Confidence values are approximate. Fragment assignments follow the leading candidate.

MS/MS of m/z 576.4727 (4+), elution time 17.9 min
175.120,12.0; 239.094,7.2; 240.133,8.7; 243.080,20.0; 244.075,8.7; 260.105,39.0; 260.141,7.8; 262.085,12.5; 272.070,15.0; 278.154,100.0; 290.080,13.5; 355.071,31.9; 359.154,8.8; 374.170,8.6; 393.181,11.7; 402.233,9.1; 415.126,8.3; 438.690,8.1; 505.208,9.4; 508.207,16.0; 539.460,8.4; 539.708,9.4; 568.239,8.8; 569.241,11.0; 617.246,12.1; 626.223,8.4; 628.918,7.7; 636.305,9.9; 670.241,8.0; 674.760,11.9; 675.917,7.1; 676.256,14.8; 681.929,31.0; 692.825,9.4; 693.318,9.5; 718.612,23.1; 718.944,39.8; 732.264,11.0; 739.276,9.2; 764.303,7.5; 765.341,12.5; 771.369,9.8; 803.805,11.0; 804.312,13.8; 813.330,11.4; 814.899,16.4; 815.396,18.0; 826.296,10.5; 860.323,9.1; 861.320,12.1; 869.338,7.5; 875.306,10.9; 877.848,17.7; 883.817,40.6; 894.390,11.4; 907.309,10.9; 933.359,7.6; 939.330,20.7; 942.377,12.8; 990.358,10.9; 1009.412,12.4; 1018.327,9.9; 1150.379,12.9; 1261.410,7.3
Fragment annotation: 278.15: y2 | 393.18: y3 | 508.21: y4 | 636.31: y5 | 765.34: y6 | 894.39: y7 | 1009.41: y8 | 505.21: y8(2+) | 569.24: y10(2+) | 813.33: y14(2+) | 877.85: y15(2+) | 942.38: y16(2+) | 681.93: y17(3+) | 260.11: b2 | 675.92: b17(3+) | 260.14: y2-18 | 374.17: y6-18(2+) | 438.69: y7-18(2+) | 804.31: y14-18(2+) | 869.34: y15-17(2+) | 933.36: y16-18(2+) | 243.08: b2-17 | 262.09: C(+57.02)E-28 internal | 272.07: C(+57.02)E-18 internal | 290.08: C(+57.02)E internal | 359.15: KDD internal | 676.26: b17(3+) isotope
Candidates: {"MQC(+57.02)EEGRC(+57.02)DGADEEKDDMK": "99%"}
Modifications: carbamidomethylation on C3 and carbamidomethylation on C8
Molecular formula: C86H139N27O39S4
Matched intensity: 48%
Bond coverage: 12 of 18
From protein: Protein LLP homolog (Llph, Q9D945)
Observed mass: 2301.862 Da
Order taken from the database: M1-Q2, G6-D9, G10-A11, M18-K19

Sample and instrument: The biological source of the sample is Mus musculus. Streptavidin bead pull-down of biotinylated proteins from TurboID-MFN2 expressing cells; LC-MS/MS on Q Exactive. Sample details: strain: B16F10; material: cells; genotype: stable expression of TurboID-MFN2; extract: streptavidin pull-down of biotinylated proteins. Peptides were produced with trypsin as the protease. Peptides were fragmented with HCD and the spectra were recorded on Q Exactive.